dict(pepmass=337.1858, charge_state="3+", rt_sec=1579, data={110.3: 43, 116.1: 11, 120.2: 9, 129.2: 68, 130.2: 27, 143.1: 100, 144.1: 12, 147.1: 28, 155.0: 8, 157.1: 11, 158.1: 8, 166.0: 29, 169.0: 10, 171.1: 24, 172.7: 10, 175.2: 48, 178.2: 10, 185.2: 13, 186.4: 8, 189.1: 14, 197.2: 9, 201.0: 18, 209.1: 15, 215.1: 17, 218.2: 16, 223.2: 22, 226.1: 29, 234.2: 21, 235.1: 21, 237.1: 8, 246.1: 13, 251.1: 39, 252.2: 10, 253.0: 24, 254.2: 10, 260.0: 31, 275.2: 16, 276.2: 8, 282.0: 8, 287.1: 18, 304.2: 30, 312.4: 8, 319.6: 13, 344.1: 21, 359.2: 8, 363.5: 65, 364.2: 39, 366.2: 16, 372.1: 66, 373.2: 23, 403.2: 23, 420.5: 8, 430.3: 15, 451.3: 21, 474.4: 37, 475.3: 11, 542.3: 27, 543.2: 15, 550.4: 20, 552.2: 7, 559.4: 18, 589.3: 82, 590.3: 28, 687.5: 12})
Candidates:
1. GLLHDAVER [firm, 99%]
Chemical formula: C43H72N14O14; Theoretical neutral mass: 1008.5352 Da; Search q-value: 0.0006; Order not fixed by the main ion series: G1-L2
Marked peaks:
immonium H: 110.3
a2: 143.1
y1-H2O: 157.1
b2: 171.1
y1: 175.2
y2-NH3: 287.1
y2: 304.2
y6^2: 363.5
y3: 403.2
y7^2: 420.5
y4: 474.4
y4 iso1: 475.3
y5: 589.3
y5 iso1: 590.3

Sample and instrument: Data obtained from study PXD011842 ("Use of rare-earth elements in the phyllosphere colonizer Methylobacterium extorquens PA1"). The sample was sourced from Methylorubrum extorquens PA1. Sample conditions: strain: PA1; material: bacterial cells. Digestion of the proteins employed trypsin. Data were collected with HCD fragmentation on Orbitrap Fusion. Expect fragment mass errors of up to 0.5 m/z.